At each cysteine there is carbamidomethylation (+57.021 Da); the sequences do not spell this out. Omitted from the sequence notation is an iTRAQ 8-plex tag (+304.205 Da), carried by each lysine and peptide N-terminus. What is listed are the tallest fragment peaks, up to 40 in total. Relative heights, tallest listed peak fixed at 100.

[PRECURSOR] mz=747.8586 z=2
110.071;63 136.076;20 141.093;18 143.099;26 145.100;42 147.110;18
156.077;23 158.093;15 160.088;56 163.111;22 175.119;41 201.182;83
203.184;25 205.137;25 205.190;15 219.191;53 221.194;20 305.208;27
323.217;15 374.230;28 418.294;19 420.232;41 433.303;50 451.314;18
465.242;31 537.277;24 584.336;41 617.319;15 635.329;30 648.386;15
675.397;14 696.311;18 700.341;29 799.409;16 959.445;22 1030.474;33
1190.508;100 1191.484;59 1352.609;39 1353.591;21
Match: CACVYGFTGR
Confidence: 99%
PTMs: only the fixed ones
Molecular formula: C57[13C]7H99N18[15N]O18S2
Calculated mass: 1493.7062 Da
Error: -2.4 ppm
Backbone bonds with an ion: 6 of 9
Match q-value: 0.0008
Measured neutral mass: 1493.703 Da
Interpreted peaks: y1+ = 175.119; y5+ = 537.277; y6+ = 700.341; y7+ = 799.409; y8+ = 959.445; y9+ = 1030.474; b1+ = 465.242; b3+ = 696.311; y1-NH3+ = 158.093; Imm-Y = 136.076

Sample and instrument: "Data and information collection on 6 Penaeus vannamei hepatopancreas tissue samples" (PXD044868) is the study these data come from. Species sampled: Penaeus vannamei. The sample: material: hepatopancreas; treatment: white spot syndrome virus infection; time: 12 h post infection. Enzyme: trypsin. Which instrument? Q Exactive HF.